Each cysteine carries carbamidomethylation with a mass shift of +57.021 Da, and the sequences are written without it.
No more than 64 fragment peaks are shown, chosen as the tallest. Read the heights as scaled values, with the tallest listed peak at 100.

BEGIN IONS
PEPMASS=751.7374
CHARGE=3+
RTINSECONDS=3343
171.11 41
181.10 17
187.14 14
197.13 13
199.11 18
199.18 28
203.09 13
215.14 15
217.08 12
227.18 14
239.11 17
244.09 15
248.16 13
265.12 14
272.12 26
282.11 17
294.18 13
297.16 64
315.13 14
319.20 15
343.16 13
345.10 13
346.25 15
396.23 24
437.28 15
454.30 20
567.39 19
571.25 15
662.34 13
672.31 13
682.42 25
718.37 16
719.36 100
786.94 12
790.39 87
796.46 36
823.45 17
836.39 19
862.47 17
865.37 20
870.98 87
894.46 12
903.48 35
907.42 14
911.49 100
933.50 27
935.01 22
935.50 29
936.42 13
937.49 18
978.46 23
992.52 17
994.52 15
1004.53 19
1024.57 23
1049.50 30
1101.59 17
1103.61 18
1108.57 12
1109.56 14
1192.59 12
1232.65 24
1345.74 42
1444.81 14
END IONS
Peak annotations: 870.98 -> y(17)^2, 297.16 -> int PAQ, 1345.74 -> y(13), 171.11 -> b(2), 935.50 -> y(19)^2 isotope, 933.50 -> y(9), 272.12 -> int VDG, 1232.65 -> y(12), 396.23 -> int PAQV, 935.01 -> y(19)^2, 1103.61 -> y(11), 992.52 -> y(20)^2, 862.47 -> y(17)-NH3^2, 718.37 -> y(7), 244.09 -> int DGA, 346.25 -> y(3), 1444.81 -> y(14), 343.16 -> int VDGA, 786.94 -> y(15)^2
Putative peptide: AVVDGAPAQVLEAVSKDAADKAK - 99%
Chemical formula: C97H165N27O34 | Cleavages seen: 12 of 22 | Measured neutral mass: 2252.190 Da

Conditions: Digestion enzyme: trypsin. Instrument: Q Exactive HF; fragmentation: HCD.